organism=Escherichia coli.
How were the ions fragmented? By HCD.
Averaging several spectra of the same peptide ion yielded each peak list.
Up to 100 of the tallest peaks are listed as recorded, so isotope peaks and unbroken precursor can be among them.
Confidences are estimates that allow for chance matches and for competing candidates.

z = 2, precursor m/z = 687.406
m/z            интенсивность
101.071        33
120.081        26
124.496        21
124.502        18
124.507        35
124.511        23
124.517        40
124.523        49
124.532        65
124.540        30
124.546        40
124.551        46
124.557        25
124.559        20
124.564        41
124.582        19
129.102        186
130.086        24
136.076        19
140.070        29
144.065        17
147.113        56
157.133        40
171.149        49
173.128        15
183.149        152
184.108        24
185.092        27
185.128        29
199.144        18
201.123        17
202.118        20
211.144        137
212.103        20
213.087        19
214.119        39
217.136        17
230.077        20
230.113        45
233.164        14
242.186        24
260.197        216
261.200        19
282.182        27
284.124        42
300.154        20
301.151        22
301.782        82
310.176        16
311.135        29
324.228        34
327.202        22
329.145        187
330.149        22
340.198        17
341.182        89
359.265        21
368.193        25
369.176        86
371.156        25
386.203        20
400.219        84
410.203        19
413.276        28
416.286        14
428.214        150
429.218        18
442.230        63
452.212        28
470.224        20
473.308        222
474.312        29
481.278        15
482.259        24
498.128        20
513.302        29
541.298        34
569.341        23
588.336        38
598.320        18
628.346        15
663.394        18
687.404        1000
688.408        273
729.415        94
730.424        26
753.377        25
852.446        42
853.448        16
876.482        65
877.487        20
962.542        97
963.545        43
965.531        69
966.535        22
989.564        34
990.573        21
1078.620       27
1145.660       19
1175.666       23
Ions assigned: 129.102 -> y1-H2O, 130.086 -> y1-NH3, 136.076 -> imm Y, 147.113 -> y1, 171.149 -> a2, 199.144 -> b2, 310.176 -> y2, 588.336 -> y10²⁺, 687.404 -> precursor²⁺, 753.377 -> y6, 852.446 -> y7, 853.448 -> y7 M+1, 965.531 -> y8, 966.535 -> y8 M+1, 1078.620 -> y9, 1175.666 -> y10
Best hit: VVPLLVENSLYK (very likely)
Bond coverage: 7 of 11
Residues the ladder does not order: E7-L10